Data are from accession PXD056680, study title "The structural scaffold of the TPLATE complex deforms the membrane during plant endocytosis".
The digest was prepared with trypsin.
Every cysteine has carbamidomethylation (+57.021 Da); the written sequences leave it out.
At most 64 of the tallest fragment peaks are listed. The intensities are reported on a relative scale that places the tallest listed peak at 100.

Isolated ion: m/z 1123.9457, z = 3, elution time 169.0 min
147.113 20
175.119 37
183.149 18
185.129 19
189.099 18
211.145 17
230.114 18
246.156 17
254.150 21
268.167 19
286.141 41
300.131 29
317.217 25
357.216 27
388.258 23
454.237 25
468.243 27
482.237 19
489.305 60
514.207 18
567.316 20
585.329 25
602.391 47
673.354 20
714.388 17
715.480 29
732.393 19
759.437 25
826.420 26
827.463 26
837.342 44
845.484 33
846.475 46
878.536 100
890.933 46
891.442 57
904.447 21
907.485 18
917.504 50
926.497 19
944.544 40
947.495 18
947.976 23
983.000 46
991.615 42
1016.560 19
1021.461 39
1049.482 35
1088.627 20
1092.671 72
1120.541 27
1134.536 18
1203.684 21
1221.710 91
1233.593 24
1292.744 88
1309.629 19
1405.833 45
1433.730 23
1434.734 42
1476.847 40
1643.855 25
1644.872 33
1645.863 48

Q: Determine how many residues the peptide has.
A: 31 residues.

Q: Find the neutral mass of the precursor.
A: 3368.815 Da, obtained as 3 × (m/z − 1.00728).

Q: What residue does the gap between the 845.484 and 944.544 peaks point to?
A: It works out to 99.060, which fits valine (V) (residue mass 99.068).

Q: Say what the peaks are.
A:
y1 147.11
int(LA) 185.13
b3 286.14
y3 317.22
int(ITAA) 357.22
y4 388.26
b5-18 454.24
y5 489.31
b6-18 567.32
b6 585.33
y6 602.39
b7-18 714.39
y7 715.48
b7 732.39
b15^2+ 826.42
b8-18 827.46
b8 845.48
y8 878.54
b16^2+ 890.93
b16^2+ isotope 891.44
y17^2+ 917.50
b9 944.54
b17^2+ 947.50
b18^2+ 983.00
y9 991.62
y10 1092.67
y11-18 1203.68
y11 1221.71
y12 1292.74
y13 1405.83
y14 1476.85

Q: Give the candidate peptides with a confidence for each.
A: LGDVSIFLVGKDEYDELALAETIYIITAAVK (very strong, 99%)

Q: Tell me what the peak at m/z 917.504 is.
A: m/z 917.504 is labelled y17^2+, which refers to the last 17 residues (DELALAETIYIITAAVK), charge 2+.

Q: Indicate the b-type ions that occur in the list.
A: b3, b6, b7, b8, b9, b15, b16, b17 and b18.